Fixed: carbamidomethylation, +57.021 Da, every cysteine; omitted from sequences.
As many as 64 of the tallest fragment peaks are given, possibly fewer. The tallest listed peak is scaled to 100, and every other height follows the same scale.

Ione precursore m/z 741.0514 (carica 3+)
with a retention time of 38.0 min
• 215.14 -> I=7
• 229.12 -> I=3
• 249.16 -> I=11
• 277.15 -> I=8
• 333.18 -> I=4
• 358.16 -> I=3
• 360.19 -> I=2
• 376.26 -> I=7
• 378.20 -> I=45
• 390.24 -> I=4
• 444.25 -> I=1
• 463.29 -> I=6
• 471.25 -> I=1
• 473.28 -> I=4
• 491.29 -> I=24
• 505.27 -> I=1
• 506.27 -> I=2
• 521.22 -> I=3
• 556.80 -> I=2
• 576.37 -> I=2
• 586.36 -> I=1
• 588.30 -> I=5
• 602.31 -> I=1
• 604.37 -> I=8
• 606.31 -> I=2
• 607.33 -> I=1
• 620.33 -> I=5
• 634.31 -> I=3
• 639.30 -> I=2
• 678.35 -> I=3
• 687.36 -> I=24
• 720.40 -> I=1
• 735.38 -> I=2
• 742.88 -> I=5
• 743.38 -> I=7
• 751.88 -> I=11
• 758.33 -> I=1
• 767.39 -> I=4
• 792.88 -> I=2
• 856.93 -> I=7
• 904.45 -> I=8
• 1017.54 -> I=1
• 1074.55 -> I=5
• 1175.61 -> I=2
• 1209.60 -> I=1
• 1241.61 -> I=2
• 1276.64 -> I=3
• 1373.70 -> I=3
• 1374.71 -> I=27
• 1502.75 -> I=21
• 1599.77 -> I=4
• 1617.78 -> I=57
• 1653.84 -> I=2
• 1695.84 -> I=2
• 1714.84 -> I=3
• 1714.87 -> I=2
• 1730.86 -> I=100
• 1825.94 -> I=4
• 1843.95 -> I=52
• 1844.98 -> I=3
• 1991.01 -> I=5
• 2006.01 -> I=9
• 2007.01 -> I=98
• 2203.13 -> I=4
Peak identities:
ion	m/z
y3+ +TKK	376.26
y5+ +ED	620.33
y6+ +F	767.39
y7+ +H	904.45
y8+ +L	1017.54
y9+ +G	1074.55
y10+ +T	1175.61
y10++	588.30
y11+ +T	1276.64
y12+ +P	1373.70
y12++	687.36
y13+ +E	1502.75
y13++	751.88
y14+ +D	1617.78
y16+ +IL	1843.95
y17+ +Y	2007.01
b2+ +TL	215.14
b3+ +Y	378.20
b4+ +I	491.29
b5+ +L	604.37
b15+	1730.86
y5-H2O+	602.31
y12-H2O++	678.35
y13-H2O++	742.88
y13-NH3++	743.38
y14-H2O+	1599.77
y16-H2O+	1825.94
b3-H2O+	360.19
b4-H2O+	473.28
b5-H2O+	586.36
b15-H2O++	856.93
a4+	463.29
a5+	576.37
precursor-NH3+++	735.38
int. LD	229.12
int. LY-CO	249.16
int. LY	277.15
int. LDE	358.16
int. LYI	390.24
int. YILD	505.27
Peptide: TLYILDEPTTGLHFEDTKK
Estimated probability: 99%
Calculated mass: 2220.1314 Da; Backbone bonds with an ion: 15 of 18; Taxon: Caulobacter vibrioides; Order taken from the database: T1-L2, T17-K19

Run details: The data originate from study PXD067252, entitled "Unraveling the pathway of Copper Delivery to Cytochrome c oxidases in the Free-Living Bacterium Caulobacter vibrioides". The sample comes from Caulobacter vibrioides NA1000. Cleavage enzyme: trypsin. The mass spectrometer used for acquisition was timsTOF Pro.